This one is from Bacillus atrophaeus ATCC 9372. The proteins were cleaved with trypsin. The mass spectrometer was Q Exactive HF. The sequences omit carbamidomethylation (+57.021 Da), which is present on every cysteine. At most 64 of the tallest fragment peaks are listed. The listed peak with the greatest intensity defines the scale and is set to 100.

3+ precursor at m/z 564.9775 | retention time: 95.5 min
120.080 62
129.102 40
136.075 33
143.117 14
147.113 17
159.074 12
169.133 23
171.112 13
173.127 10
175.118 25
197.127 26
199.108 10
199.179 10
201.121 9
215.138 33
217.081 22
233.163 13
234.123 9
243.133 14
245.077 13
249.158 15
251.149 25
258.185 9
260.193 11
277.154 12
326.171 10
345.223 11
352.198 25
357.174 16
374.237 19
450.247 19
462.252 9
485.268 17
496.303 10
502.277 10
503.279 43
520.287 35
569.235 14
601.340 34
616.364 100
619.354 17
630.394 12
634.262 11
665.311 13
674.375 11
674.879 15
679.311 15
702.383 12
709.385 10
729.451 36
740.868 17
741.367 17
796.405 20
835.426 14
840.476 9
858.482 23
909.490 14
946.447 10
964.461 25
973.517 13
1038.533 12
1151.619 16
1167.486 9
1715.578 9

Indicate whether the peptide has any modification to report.
None.

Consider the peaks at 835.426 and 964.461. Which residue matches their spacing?
A residue mass of 129.043, that of glutamate (E), matches the observed gap of 129.035.

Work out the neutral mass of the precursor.
The neutral mass is 1691.911 Da, from (m/z − 1.00728) × 3.

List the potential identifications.
LHTPAVTDEIIENLK [almost certain]

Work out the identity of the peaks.
147.113  y1
260.193  y2
374.237  y3
503.279  y4
616.364  y5
729.451  y6
858.482  y7
973.517  y8
251.149  b2
352.198  b3
520.287  b5
619.354  b6
835.426  b8
964.461  b9
129.102  y1-18
485.268  y4-18
840.476  y7-18
502.277  b5-18
601.340  b6-18
702.383  b7-18
946.447  b9-18
143.117  int(AV-28)
171.112  int(AV)
173.127  int(VT-28)
199.108  int(TP)
201.121  int(VT)
215.138  int(EI-28)
217.081  int(TD)
243.133  int(EI)
245.077  int(DE)
357.174  int(IEN)

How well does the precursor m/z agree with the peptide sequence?
The calculated m/z is 564.9771, so the error is +0.7 ppm.

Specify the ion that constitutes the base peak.
m/z 616.364 is labelled y5, which refers to the last 5 residues (IENLK), charge 1+.